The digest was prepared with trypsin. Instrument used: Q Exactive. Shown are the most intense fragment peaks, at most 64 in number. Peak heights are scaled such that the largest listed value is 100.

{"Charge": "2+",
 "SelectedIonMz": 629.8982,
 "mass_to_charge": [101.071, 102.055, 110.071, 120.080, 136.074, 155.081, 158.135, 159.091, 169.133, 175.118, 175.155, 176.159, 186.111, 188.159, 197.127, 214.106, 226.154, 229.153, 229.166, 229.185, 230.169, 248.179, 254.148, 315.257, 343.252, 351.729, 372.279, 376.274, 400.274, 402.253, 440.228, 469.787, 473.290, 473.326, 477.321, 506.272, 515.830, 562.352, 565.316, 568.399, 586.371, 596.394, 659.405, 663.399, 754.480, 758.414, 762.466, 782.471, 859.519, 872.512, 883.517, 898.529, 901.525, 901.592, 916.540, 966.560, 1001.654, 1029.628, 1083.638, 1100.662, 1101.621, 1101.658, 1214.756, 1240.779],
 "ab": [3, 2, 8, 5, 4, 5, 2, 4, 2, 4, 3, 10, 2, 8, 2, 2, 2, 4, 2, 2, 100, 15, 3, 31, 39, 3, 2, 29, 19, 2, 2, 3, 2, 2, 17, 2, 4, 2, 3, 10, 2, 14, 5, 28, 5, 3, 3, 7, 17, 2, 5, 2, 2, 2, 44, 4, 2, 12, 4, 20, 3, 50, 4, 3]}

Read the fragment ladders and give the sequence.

From precursor m/z 629.8982 and charge 2+, the neutral mass comes to 1257.782 Da.

y series, C-terminal end first, starting from the mass of water plus a proton (19.018):
y1 376.274: +357.256 = K(+229.16)
y2 477.321: +101.047 = T
y3 663.399: +186.078 = W
y4 762.466: +99.067 = V
y5 859.519: +97.053 = P
y6 916.540: +57.021 = G
Last y ion to MH+: 342.25 = L/I with the terminal +229.16

b ladder as read from the N-terminus, with a proton (1.007) as the base:
b1 343.252: +342.245 = L/I with the terminal +229.16
b2 400.274: +57.022 = G
b4 596.394: +196.120 = a gap, perhaps P + V
b5 782.471: +186.077 = W
b6 883.517: +101.046 = T
What remains between the final b ion and the whole peptide (MH+, less water)? 357.26 = K(+229.16)

[TMT6plex]-IGPVWTK[TMT6plex], calculated mass 1257.785 Da, is the peptide that was matched. The ladders do not distinguish L from I.

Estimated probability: 0.99
Identified fragments: 376.27 (y1) | 477.32 (y2) | 663.40 (y3) | 762.47 (y4) | 859.52 (y5) | 916.54 (y6) | 343.25 (b1) | 400.27 (b2) | 596.39 (b4) | 782.47 (b5) | 883.52 (b6) | 898.53 (y6-H2O) | 315.26 (a1) | 372.28 (a2) | 568.40 (a4) | 754.48 (a5) | 155.08 (int GP) | 169.13 (int PV-CO) | 197.13 (int PV) | 254.15 (int GPV) | 440.23 (int GPVW) | 159.09 (imm. W) | 230.17 (cleaved tag)